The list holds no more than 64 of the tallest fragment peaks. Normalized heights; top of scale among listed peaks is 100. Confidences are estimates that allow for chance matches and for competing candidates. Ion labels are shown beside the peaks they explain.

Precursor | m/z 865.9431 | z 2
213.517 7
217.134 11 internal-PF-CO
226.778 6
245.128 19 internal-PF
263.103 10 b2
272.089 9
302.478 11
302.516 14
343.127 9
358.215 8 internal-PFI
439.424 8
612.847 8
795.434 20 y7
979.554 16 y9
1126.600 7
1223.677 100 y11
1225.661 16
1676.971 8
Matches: {"FDSSAPFIASSSVLFR": 0.90}
Modifications: none
Calculated monoisotopic mass: 1729.8675 Da
Error: +2.4 ppm
Cleavages seen: 4 of 15
Taxon: Homo sapiens
Observed mass: 1729.872 Da
Order not shown by the fragments: F1-D2, S3-A5, P6-F7, I8-A9, S10-R16

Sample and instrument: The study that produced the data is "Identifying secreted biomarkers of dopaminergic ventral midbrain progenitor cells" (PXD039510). Species sampled: Homo sapiens. The digestion used trypsin. Ions fragmented via HCD.